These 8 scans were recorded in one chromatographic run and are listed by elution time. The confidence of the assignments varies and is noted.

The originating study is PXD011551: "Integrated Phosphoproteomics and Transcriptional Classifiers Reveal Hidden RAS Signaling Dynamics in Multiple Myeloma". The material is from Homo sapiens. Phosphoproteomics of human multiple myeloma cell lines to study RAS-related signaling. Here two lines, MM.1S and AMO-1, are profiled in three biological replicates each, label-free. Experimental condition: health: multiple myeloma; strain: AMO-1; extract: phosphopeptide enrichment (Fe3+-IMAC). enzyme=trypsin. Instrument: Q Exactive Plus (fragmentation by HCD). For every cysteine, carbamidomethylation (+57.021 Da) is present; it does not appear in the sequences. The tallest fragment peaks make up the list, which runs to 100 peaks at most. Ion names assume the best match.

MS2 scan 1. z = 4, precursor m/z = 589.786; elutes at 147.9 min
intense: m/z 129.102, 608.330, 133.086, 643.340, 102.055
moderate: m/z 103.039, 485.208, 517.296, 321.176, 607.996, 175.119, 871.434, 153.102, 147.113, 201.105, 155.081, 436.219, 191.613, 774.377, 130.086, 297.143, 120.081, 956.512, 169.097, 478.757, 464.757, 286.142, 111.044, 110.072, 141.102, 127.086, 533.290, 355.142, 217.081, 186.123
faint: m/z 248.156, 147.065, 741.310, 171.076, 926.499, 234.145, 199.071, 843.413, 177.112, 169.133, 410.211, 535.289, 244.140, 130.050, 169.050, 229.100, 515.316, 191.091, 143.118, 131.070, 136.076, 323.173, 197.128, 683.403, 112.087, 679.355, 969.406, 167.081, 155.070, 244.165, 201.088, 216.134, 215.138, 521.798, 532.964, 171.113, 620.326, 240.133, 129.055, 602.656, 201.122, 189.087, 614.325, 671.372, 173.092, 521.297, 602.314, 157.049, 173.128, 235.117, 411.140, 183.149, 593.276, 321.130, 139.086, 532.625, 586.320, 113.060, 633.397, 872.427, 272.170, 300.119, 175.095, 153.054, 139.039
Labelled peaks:
147.113 → y1
234.145 → y2
321.176 → y3
517.296 → y5
741.310 → y7
969.406 → y9
485.208 → y9 2+
186.123 → b2
671.372 → b6
843.413 → b8
956.512 → b9
478.757 → b9 2+
535.289 → b10 2+
129.102 → y1-H2O
130.086 → y1-NH3
216.134 → y2-H2O
586.320 → y6-H3PO4
643.340 → y7-H3PO4
774.377 → y8-H3PO4
871.434 → y9-H3PO4
436.219 → y9-H3PO4 2+
169.097 → b2-NH3
620.326 → b12-H2O 2+
102.055 → Imm-E
Matches:
- GKEKEVDGLLTSEPMGS(ph)PVSSK via the M+1 peak, probability 0.99

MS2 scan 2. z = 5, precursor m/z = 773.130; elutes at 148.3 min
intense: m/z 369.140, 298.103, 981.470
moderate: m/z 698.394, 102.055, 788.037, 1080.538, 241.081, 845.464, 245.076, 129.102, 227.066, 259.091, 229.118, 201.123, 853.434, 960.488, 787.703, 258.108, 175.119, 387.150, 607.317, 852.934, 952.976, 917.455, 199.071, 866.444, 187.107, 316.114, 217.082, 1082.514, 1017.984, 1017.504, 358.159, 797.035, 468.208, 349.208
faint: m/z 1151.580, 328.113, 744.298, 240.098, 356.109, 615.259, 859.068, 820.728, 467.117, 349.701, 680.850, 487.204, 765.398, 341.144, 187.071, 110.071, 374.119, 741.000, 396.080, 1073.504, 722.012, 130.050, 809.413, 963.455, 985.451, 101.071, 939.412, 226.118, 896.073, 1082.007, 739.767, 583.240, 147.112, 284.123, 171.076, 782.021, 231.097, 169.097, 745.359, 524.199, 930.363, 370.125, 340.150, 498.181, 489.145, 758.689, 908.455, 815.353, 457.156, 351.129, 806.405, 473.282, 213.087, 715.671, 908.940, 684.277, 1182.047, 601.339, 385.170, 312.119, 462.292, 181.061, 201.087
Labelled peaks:
175.119 → y1
473.282 → y4
601.339 → y5
698.394 → y6
349.701 → y6 2+
845.464 → y7
960.488 → y8
680.850 → y12 2+
745.359 → y13 2+
809.413 → y14 2+
852.934 → y15 2+
917.455 → y16 2+
952.976 → y17 2+
1017.504 → y18 2+
1082.007 → y19 2+
229.118 → b2
358.159 → b3
487.204 → b4
615.259 → b5
744.298 → b6
815.353 → b7
930.363 → b8
908.455 → y16-H2O 2+
908.940 → y16-NH3 2+
1073.504 → y19-NH3 2+
340.150 → b3-H2O
201.123 → a2
298.103 → internal EAD-H2O
316.114 → internal EAD
356.109 → internal DEE-H2O
369.140 → internal EEQ-H2O
374.119 → internal DEE
387.150 → internal EEQ
489.145 → internal DEED
101.071 → Imm-Q
102.055 → Imm-E
853.434 → y15 2+ iso1
1082.514 → y19 2+ iso1
Matches:
- VEEEQEADEEDVS(ph)EEEAESKEGTNKDFPQNAIR via the M+1 peak, probability 0.99

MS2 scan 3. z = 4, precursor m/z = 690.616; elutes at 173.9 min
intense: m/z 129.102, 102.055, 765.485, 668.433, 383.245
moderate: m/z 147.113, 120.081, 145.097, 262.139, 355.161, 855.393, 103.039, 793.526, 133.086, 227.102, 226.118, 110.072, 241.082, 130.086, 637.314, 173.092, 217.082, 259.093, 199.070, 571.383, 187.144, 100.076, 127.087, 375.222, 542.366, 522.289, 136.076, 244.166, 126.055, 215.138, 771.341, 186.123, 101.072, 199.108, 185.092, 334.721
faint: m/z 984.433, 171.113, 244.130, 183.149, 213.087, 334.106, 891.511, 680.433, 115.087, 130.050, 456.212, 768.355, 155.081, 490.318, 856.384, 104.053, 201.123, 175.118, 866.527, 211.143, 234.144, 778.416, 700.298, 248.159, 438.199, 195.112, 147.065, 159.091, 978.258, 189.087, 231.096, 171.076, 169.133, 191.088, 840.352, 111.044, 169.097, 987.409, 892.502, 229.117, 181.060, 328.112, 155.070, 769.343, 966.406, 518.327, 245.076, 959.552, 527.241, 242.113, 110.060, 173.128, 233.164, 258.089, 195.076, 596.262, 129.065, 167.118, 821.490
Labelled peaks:
147.113 → y1
248.159 → y2
571.383 → y5
668.433 → y6
334.721 → y6 2+
765.485 → y7
383.245 → y7 2+
866.527 → y8
129.102 → b2 2+
778.416 → b7
891.511 → b8
130.086 → y1-NH3
680.433 → b7-H3PO4
793.526 → b8-H3PO4
355.161 → internal PEQ
527.241 → internal PEQTA
101.072 → Imm-Q
102.055 → Imm-E
Matches:
- KKAS(ph)LVALPEQTASEEETPPPLLTK via the M+2 peak, probability 0.90

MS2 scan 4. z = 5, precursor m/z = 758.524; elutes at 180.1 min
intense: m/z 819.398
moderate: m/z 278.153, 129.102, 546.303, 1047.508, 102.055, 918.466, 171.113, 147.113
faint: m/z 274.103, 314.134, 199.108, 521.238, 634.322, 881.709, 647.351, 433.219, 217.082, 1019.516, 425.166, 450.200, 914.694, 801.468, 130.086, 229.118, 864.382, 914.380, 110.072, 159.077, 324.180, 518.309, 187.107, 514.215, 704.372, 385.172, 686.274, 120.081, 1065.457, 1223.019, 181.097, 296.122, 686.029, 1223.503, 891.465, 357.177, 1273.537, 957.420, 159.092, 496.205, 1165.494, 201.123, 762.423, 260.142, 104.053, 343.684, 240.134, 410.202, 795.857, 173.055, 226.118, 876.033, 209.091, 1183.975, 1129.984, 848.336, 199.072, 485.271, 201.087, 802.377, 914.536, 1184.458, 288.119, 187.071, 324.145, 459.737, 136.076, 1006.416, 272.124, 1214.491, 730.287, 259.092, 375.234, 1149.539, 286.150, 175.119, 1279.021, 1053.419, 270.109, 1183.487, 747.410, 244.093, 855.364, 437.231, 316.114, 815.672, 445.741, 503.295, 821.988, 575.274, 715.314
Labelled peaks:
147.113 → y1
278.153 → y2
450.200 → y4
521.238 → y5
634.322 → y6
762.423 → y7
891.465 → y8
1149.539 → y10
575.274 → y10 2+
1006.416 → y16 2+
1214.491 → y20 2+
848.336 → y21 3+
286.150 → b2
433.219 → b3
546.303 → b4
647.351 → b5
324.180 → b5 2+
704.372 → b6
819.398 → b7
410.202 → b7 2+
918.466 → b8
459.737 → b8 2+
1047.508 → b9
129.102 → y1-H2O
130.086 → y1-NH3
260.142 → y2-H2O
437.231 → y8-H2O 2+
795.857 → y14-H3PO4 2+
864.382 → y15-H3PO4 2+
957.420 → y16-H3PO4 2+
1065.457 → y18-H3PO4 2+
1129.984 → y19-H3PO4 2+
1165.494 → y20-H3PO4 2+
1223.019 → y21-H3PO4 2+
1273.537 → y22-H3PO4 2+
343.684 → b6-H2O 2+
802.377 → b7-NH3
518.309 → a4
1019.516 → a9
159.077 → internal TG
171.113 → internal PT-CO
173.055 → internal GD
181.097 → internal PT-H2O
187.071 → internal DA
199.072 → internal TD-H2O
199.108 → internal PT
201.087 → internal AE
201.123 → internal VE-CO
217.082 → internal TD
229.118 → internal VE
244.093 → internal EN
259.092 → internal EE
270.109 → internal TDA-H2O
272.124 → internal GDV
274.103 → internal TGD
288.119 → internal TDA
296.122 → internal PTD-H2O
314.134 → internal PTD
316.114 → internal DAE
324.145 → internal WH
357.177 → internal LAGD
385.172 → internal PTDA
514.215 → internal PTDAE
102.055 → Imm-E
104.053 → Imm-M
110.072 → Imm-H
120.081 → Imm-F
159.092 → Imm-W
Matches:
- REFITGDVEPTDAESEWHS(ph)ENEEEEKLAGDMK via the M+1 peak, probability 0.99

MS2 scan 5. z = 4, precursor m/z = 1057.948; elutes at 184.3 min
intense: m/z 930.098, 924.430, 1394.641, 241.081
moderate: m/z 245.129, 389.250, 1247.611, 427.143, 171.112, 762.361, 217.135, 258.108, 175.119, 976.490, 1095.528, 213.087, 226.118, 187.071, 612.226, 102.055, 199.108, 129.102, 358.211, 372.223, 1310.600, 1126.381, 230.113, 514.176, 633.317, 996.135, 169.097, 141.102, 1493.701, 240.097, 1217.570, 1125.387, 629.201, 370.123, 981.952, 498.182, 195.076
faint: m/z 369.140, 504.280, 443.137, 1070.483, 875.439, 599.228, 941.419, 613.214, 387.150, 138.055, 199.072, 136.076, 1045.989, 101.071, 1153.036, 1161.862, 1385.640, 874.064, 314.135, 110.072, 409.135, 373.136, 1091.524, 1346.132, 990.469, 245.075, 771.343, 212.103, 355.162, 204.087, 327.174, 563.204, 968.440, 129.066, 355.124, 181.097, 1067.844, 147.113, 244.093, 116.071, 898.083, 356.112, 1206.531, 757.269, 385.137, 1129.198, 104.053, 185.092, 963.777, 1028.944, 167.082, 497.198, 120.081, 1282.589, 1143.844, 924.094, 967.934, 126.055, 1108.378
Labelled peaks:
175.119 → y1
389.250 → y3
504.280 → y4
633.317 → y5
762.361 → y6
875.439 → y7
976.490 → y8
1091.524 → y9
1247.611 → y11
924.430 → y16 2+
981.952 → y17 2+
1045.989 → y18 2+
1095.528 → y19 2+
1153.036 → y20 2+
1217.570 → y21 2+
1310.600 → y23 2+
874.064 → y23 3+
1346.132 → y24 2+
1394.641 → y25 2+
930.098 → y25 3+
963.777 → y26 3+
1493.701 → y27 2+
996.135 → y27 3+
258.108 → b2
387.150 → b3
372.223 → y3-NH3
1385.640 → y25-H2O 2+
240.097 → b2-H2O
241.081 → b2-NH3
369.140 → b3-H2O
370.123 → b3-NH3
427.143 → b4-NH3
497.198 → b5-H2O
498.182 → b5-NH3
612.226 → b6-H2O
613.214 → b6-NH3
101.071 → a1
230.113 → a2
129.066 → internal GA
141.102 → internal PA-CO
169.097 → internal PA
171.112 → internal PT-CO
181.097 → internal PT-H2O
185.092 → internal DP-CO
187.071 → internal EG
199.108 → internal PT
213.087 → internal DP
226.118 → internal PAG
244.093 → internal GAD
245.075 → internal ED
314.135 → internal DPT
355.162 → internal PAGE
373.136 → internal EGAD
599.228 → internal PAGEED
102.055 → Imm-E
Matches:
- QEEGADAS(ph)EEDPTPAGEEDVKDAREEDGVDTIEEDLTR via the M+2 peak, probability 0.85
- QEEGADASEEDPT(ph)PAGEEDVKDAREEDGVDTIEEDLTR via the M+2 peak, probability 0.10

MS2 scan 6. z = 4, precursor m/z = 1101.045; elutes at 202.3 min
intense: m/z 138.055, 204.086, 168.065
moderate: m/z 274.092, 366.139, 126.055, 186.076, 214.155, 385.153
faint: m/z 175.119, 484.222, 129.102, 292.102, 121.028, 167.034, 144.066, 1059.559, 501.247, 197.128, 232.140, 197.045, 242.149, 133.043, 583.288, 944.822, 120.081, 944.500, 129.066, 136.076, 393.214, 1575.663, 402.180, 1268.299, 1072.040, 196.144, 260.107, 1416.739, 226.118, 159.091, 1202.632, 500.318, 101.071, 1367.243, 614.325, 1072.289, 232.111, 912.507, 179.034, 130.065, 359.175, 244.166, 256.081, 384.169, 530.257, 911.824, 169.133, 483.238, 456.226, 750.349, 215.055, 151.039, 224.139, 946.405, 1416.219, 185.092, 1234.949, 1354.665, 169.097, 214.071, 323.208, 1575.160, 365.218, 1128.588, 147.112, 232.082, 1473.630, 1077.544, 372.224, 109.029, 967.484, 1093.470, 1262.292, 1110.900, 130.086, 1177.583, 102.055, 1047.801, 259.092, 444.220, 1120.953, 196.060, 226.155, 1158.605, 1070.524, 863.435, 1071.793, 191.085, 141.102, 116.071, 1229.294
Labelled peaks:
175.119 → y1
750.349 → y7
863.435 → y8
1059.559 → y10
1416.219 → y26 2+
944.500 → y26 3+
242.149 → b2
402.180 → b3
501.247 → b4
1128.588 → y11-H3PO4
1367.243 → y26-H3PO4 2+
224.139 → b2-H2O
384.169 → b3-H2O
385.153 → b3-NH3
483.238 → b4-H2O
484.222 → b4-NH3
583.288 → b5-NH3
101.071 → a1
214.155 → a2
102.055 → Imm-E
120.081 → Imm-F
133.043 → Imm-C(cam)
136.076 → Imm-Y
Matches:
- QICVVMLETLSQS(ph)PPKGVTIPYRPKPSSS(ph)PVIFAGGQDR via the M+1 peak, probability 0.30
- QICVVMLETLS(ph)QSPPKGVTIPYRPKPSSS(ph)PVIFAGGQDR via the M+1 peak, probability 0.10
- QICVVMLET(ph)LSQSPPKGVTIPYRPKPSSS(ph)PVIFAGGQDR via the M+1 peak, probability 0.05

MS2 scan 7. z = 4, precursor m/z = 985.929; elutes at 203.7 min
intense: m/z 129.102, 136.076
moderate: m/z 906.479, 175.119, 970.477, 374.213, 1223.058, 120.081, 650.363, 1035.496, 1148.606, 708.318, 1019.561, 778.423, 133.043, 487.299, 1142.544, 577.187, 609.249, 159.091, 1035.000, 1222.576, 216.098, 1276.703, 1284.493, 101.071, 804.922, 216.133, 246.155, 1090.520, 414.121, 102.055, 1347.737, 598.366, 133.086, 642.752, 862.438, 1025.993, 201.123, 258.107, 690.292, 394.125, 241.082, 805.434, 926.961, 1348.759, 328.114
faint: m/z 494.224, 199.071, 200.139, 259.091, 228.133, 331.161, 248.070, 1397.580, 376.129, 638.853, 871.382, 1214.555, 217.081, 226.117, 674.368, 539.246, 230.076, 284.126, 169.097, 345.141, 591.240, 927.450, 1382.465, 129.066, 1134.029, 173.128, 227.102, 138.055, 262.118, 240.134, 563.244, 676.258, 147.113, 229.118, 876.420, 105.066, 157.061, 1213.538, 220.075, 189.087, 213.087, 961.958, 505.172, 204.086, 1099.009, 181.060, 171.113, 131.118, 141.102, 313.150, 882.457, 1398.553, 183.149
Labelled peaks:
175.119 → y1
246.155 → y2
374.213 → y3
487.299 → y4
650.363 → y5
778.423 → y6
906.479 → y7
1019.561 → y8
1148.606 → y9
1276.703 → y10
638.853 → y10 2+
1347.737 → y11
674.368 → y11 2+
804.922 → y13 2+
862.438 → y14 2+
926.961 → y15 2+
970.477 → y16 2+
1035.000 → y17 2+
1142.544 → y19 2+
216.133 → b2
331.161 → b3
494.224 → b4
609.249 → b5
708.318 → b6
871.382 → b7
1382.465 → b11
961.958 → y16-NH3 2+
1025.993 → y17-H2O 2+
1090.520 → y18-NH3 2+
1134.029 → y19-NH3 2+
313.150 → b3-H2O
591.240 → b5-H2O
1284.493 → b11-H3PO4
642.752 → b11-H3PO4 2+
1397.580 → b12-H3PO4
189.087 → internal ES-CO
199.071 → internal ES-H2O
200.139 → internal AK
201.123 → internal DI-CO
216.098 → internal SQ
217.081 → internal ES
220.075 → internal CS-CO
229.118 → internal DI
230.076 → internal DN
248.070 → internal CS
258.107 → internal QE
262.118 → internal NF
345.141 → internal SQE
376.129 → internal CSQ
394.125 → internal DYD
505.172 → internal CSQE
101.071 → Imm-Q
102.055 → Imm-E
120.081 → Imm-F
133.043 → Imm-C(cam)
136.076 → Imm-Y
1035.496 → y17 2+ iso1
Matches:
- SKDYDVYS(ph)DNDICSQESEDNFAKELQQYIQAR via the M+2 peak, probability 0.99

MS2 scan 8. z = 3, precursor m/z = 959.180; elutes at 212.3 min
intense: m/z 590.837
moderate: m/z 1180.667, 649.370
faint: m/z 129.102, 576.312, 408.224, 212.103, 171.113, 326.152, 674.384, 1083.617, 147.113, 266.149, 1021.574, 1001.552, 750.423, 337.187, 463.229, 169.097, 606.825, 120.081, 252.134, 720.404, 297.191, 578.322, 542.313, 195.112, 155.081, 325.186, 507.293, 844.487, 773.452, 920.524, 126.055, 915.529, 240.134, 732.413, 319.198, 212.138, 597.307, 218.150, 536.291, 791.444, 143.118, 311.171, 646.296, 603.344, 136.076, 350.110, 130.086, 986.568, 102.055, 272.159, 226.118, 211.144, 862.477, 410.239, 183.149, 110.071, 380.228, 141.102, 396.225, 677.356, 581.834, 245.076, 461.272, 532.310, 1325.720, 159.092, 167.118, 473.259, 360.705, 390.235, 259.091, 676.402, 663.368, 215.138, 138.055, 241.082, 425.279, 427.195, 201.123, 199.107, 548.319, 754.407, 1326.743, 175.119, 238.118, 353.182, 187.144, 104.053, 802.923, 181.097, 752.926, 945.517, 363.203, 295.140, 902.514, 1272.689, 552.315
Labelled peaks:
147.113 → y1
218.150 → y2
319.198 → y3
390.235 → y4
461.272 → y5
532.310 → y6
603.344 → y7
674.384 → y8
773.452 → y9
844.487 → y10
915.529 → y11
986.568 → y12
1083.617 → y13
542.313 → y13 2+
1180.667 → y14
590.837 → y14 2+
752.926 → y18 2+
171.113 → b2
272.159 → b3
597.307 → b6
920.524 → b9
1021.574 → b10
129.102 → y1-H2O
130.086 → y1-NH3
201.123 → y2-NH3
581.834 → y14-H2O 2+
902.514 → b9-H2O
143.118 → a2
141.102 → internal PA-CO
155.081 → internal PG
167.118 → internal PP-CO
169.097 → internal PA
181.097 → internal TP-H2O
183.149 → internal PL-CO
187.144 → internal LT-CO
195.112 → internal PP
199.107 → internal TP
211.144 → internal PL
212.103 → internal PGG
215.138 → internal LT
240.134 → internal PAA
266.149 → internal PPA
311.171 → internal PAAA
325.186 → internal PGGL
326.152 → internal PPM
337.187 → internal PPAA
350.110 → internal PAT(ph)
408.224 → internal PPAAA
410.239 → internal PAAAV
425.279 → internal PLLT
507.293 → internal PPAAAV
536.291 → internal PPMPL
649.370 → internal PPMPLL
104.053 → Imm-M
Matches:
- AVTPPMPLLTPAT(ph)PGGLPPAAAVAAAAATAK via the M+1 peak, probability 0.95